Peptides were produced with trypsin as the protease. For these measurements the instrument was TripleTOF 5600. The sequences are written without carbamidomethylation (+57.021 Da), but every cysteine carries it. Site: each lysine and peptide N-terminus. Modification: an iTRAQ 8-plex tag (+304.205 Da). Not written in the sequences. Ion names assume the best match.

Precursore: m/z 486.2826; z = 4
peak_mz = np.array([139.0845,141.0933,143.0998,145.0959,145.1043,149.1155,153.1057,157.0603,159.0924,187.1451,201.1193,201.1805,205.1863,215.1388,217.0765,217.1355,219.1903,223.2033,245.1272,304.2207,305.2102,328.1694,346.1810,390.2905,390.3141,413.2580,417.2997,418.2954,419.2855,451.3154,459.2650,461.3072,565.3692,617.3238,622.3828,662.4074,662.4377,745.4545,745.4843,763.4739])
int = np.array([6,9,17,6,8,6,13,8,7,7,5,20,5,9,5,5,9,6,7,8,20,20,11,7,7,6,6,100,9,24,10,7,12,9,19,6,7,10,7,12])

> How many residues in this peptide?
Its length is 12 residues.

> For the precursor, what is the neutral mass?
Using (m/z − 1.00728) × 4, the mass is 1941.101 Da.

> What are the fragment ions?
tag ion (305.2102) | b1 (418.2954) | y1 (451.3154) | y2 (565.3692) | y3 (622.3828) | b3 (662.4074) | b4-H2O (745.4545) | b4 (763.4739)

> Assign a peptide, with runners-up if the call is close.
1. LPFTLLSDEGNK (confident, 99%)

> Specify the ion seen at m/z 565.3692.
The ion at m/z 565.3692 is y2, corresponding to the last 2 residues (NK), charge 1+.

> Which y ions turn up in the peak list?
y1, y2 and y3.